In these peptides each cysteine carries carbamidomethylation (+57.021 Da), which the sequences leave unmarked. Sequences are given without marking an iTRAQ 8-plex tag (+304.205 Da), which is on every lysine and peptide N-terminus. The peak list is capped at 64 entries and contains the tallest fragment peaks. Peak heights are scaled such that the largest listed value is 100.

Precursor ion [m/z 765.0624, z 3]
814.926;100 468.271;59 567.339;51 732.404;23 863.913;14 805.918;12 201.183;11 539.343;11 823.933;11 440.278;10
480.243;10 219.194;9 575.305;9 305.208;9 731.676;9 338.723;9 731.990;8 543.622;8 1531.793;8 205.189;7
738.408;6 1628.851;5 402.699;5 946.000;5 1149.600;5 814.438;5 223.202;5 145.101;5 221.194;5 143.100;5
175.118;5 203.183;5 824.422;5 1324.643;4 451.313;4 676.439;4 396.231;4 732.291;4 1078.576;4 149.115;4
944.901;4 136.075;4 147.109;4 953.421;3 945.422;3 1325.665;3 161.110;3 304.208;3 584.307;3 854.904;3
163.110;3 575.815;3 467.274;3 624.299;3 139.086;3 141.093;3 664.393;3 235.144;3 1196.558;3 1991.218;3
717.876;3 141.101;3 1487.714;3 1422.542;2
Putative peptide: YVPPGLDASAEDS(ph)RK
Estimated confidence: 0.99
Close rivals: none in contention
Calculated monoisotopic mass: 2292.1613 Da; Intensity explained: 65%; Bonds covered: 6 of 14; Stretches of unproven order: P4-D7, A8-S13
Ions assigned: [(451.313, "y1 +K"), (304.208, "y2++ +R"), (624.299, "y8++"), (863.913, "y13++"), (468.271, "b1 +Y"), (567.339, "b2 +V"), (664.393, "b3 +P"), (676.439, "y3-H3PO4"), (338.723, "y3-H3PO4++"), (396.231, "y4-H3PO4++"), (1078.576, "y7-H3PO4"), (1149.600, "y8-H3PO4"), (575.305, "y8-H3PO4++"), (717.876, "y11-H3PO4++"), (1531.793, "y12-H3PO4"), (1628.851, "y13-H3PO4"), (814.926, "y13-H3PO4++"), (854.904, "y13-H2O++"), (440.278, "a1"), (539.343, "a2"), (732.404, "p-H3PO4+++"), (480.243, "int PPGLD"), (136.075, "Y immonium"), (305.208, "tag ion"), (575.815, "y8-H3PO4++ isotope")]

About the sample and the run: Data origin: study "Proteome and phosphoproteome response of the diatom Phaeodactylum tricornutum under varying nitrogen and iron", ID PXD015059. The sample derives from Phaeodactylum tricornutum. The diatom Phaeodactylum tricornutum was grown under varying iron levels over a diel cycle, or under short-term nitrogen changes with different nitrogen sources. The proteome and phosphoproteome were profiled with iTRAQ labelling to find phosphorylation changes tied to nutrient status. Spectra were acquired on LTQ Orbitrap Velos.